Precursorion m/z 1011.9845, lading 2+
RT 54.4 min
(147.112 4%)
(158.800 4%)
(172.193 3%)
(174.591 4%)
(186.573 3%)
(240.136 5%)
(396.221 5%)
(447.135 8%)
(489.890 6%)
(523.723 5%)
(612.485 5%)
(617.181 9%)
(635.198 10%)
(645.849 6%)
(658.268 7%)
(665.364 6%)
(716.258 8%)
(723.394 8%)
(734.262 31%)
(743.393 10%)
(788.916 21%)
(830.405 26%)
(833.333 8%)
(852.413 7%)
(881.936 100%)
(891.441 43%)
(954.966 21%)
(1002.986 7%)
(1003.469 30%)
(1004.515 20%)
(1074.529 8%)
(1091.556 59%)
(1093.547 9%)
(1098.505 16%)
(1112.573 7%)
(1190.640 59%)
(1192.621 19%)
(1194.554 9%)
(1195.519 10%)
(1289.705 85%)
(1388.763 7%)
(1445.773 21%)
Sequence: DSEDMGVVVSLGTGNRC(cam)VK, 0.99
Mods: carbamidomethylation on C17 | Chemical formula: C81H139N25O31S2 | Monoisotopic mass: 2021.9510 Da | Precursor mass error: +1.7 ppm | Share of listed intensity explained: 60% | Backbone bonds with an ion: 9 of 18 | From protein: Double-stranded RNA-specific adenosine deaminase (ADAR, P55265) | Organism: Homo sapiens
Assigned peaks:
1289.705,y12
1190.640,y11
1091.556,y10
891.441,y8
734.262,b7
1003.469,precursor-NH3^2
788.916,y15^2
1445.773,y14
1004.515,y9
635.198,b6
617.181,b6-H2O
723.394,y14^2
833.333,b8
1074.529,y10-NH3
716.258,b7-H2O
447.135,b4
1388.763,y13
1002.986,precursor-H2O^2
147.112,y1

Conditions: The sample analysed here came from Homo sapiens. The sample: strain: U2OS; treatment: hydroxyurea; time: 24 h; extract: His10-SUMO-2 conjugate purification (denaturing). Proteins were digested with trypsin. Which fragmentation method? HCD.